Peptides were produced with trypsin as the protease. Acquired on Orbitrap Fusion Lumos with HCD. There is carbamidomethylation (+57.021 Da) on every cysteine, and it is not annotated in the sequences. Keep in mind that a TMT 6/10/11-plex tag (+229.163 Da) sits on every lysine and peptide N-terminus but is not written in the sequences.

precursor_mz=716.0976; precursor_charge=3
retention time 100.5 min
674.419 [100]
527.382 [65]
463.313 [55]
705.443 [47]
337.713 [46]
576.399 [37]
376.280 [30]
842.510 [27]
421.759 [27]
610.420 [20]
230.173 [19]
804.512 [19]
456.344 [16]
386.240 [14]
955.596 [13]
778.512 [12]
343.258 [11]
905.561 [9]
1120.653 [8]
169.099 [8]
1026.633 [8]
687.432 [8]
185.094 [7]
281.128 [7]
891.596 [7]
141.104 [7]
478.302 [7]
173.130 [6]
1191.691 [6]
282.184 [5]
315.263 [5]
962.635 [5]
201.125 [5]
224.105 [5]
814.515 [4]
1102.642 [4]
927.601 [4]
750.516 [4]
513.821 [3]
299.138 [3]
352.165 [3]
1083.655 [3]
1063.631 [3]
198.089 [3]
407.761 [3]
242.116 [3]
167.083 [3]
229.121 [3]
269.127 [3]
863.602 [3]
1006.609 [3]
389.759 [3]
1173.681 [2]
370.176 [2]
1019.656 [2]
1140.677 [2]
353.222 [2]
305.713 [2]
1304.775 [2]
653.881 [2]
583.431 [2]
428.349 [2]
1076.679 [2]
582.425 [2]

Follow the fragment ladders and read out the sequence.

For the precursor at m/z 716.0976 in charge state 3+, the neutral mass is 2145.271 Da.

y ladder (C-terminus first), start = water + proton (19.018):
y1 376.280: +357.262 = K(+229.16)
y2 463.313: +87.033 = S
y3 576.399: +113.086 = L/I
y4 705.443: +129.044 = E
y5 804.512: +99.069 = V
y6 905.561: +101.049 = T
y7 1006.609: +101.048 = T
y8 1063.631: +57.022 = G
y9 1120.653: +57.022 = G
y10 1191.691: +71.038 = A
y11 1304.775: +113.084 = L/I
Final y -> MH+: 841.50 = an unassigned stretch

b series, N-terminal end first, starting from the mass of a proton (1.007):
b1 343.258: +342.251 = L/I with the terminal +229.16
b2 456.344: +113.086 = L/I
b3 527.382: +71.038 = A
b4 674.419: +147.037 = M(+15.99)
b6 842.510: +168.091 = a gap, perhaps A + P
b7 955.596: +113.086 = L/I
b8 1026.633: +71.037 = A
b9 1083.655: +57.022 = G
b10 1140.677: +57.022 = G

That gives LLAM(ox)[168.091]LAGGTTVELSK; these steps do not settle the rest. Leu and Ile weigh the same, so both are written L.

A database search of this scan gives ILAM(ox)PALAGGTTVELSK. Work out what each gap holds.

168.091 Da is PA, whose residues add up to 168.090.
Total: 2145.248 Da calculated, 2145.271 Da from the precursor.

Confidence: very strong
Peak labels: {"674.419": "b4", "527.382": "b3", "463.313": "y2", "705.443": "y4", "576.399": "y3", "376.280": "y1", "842.510": "b6", "610.420": "b4-CH4SO", "230.173": "tag ion", "804.512": "y5", "456.344": "b2", "955.596": "b7", "778.512": "b6-CH4SO", "343.258": "b1", "905.561": "y6", "1120.653": "y9", "169.099": "internal PA", "1026.633": "b8", "687.432": "y4-H2O", "891.596": "b7-CH4SO", "141.104": "internal PA-CO", "173.130": "internal TV-CO", "1191.691": "y10", "282.184": "internal PAL", "315.263": "a1", "962.635": "b8-CH4SO", "201.125": "internal TV", "814.515": "a6", "1102.642": "y9-H2O", "927.601": "a7", "1083.655": "b9", "1063.631": "y8", "229.121": "internal VE", "1006.609": "y7", "1173.681": "y10-H2O", "1019.656": "b9-CH4SO", "1140.677": "b10", "353.222": "y4^2+", "1304.775": "y11", "428.349": "a2", "1076.679": "b10-CH4SO"}